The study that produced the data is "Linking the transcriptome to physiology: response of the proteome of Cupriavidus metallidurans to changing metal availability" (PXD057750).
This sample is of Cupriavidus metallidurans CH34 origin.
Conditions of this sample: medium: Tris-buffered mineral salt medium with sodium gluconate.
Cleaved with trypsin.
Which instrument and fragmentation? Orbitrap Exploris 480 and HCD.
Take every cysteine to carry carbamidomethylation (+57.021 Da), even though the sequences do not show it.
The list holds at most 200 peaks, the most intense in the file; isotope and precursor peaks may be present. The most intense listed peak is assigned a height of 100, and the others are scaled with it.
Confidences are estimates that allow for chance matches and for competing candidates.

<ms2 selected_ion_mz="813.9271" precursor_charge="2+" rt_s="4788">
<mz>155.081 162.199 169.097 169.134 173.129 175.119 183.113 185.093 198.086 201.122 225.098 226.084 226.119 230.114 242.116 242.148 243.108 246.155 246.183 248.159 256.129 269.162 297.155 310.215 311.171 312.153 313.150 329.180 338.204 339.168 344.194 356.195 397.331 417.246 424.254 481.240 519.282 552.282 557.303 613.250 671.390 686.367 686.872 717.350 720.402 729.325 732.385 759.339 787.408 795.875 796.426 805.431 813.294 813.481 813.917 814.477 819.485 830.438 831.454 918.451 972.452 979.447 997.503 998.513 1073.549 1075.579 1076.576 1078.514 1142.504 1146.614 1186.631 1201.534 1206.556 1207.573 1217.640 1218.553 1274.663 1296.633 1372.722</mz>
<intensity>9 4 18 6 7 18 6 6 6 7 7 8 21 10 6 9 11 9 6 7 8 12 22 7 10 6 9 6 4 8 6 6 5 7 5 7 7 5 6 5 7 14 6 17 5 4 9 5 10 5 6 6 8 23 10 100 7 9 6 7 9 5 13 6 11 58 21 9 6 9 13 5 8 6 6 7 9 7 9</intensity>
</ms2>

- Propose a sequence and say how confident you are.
  APSPGAAPFVNVGDTVK, 0.99

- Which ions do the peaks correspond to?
  - b2, 169.097
- internal-PGA, 226.119
- y2, 246.183
- b3, 256.129
- internal-PGAA, 297.155
- internal-SPGA, 313.150
- internal-PSPG, 339.168
- internal-PFV, 344.194
- b6, 481.240
- y5, 519.282
- b7, 552.282
- y14++, 686.367
- y14++ iso1, 686.872
- y7, 732.385
- y8, 831.454
- y10, 1075.579
- y10 iso1, 1076.576
- y11, 1146.614
- y12, 1217.640
- y13, 1274.663
Apparently also in the isolation window: DVPVDANMPMSPTVR, charge 2, m/z 814.89; its peaks: y1 175.119, b3 312.153, y7 787.408, y8 918.451, y11 1218.553